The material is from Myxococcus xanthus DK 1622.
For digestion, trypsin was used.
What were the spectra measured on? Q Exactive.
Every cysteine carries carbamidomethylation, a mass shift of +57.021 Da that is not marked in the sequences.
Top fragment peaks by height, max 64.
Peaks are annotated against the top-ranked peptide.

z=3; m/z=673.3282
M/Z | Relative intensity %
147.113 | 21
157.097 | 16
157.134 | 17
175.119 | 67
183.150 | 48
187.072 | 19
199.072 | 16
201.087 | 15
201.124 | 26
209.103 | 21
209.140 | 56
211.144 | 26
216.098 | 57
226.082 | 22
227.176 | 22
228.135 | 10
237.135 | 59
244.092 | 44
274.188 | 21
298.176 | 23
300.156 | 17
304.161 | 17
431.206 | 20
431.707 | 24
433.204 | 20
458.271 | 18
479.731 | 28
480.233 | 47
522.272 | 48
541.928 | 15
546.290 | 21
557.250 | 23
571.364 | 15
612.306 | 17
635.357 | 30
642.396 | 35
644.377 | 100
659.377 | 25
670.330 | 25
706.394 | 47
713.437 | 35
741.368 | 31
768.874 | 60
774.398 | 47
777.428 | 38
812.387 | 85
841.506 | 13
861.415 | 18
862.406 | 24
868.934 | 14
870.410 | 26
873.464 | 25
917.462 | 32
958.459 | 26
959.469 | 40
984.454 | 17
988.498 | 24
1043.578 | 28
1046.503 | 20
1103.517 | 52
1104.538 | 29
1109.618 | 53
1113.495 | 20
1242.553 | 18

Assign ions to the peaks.
175.119 (y(1)), 458.271 (y(4)-CH4SO), 522.272 (y(4)), 557.250 (b(11)^2+), 635.357 (y(5)), 642.396 (y(6)-CH4SO), 670.330 (b(7)), 706.394 (y(6)), 741.368 (b(8)), 777.428 (y(7)), 870.410 (b(9)), 984.454 (b(10)), 1113.495 (b(11))

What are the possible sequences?
SGVAHFAAENEQAAIVM(+15.99)TR (0.99)
Probably co-isolated: NEDDVDLIEER, 2+, precursor 673.81. Ions: 244.092 (b(2)), 304.161 (y(2)), 433.204 (y(3)), 546.290 (y(4)), 659.377 (y(5)), 774.398 (y(6)), 873.464 (y(7)), 988.498 (y(8)), 1103.517 (y(9))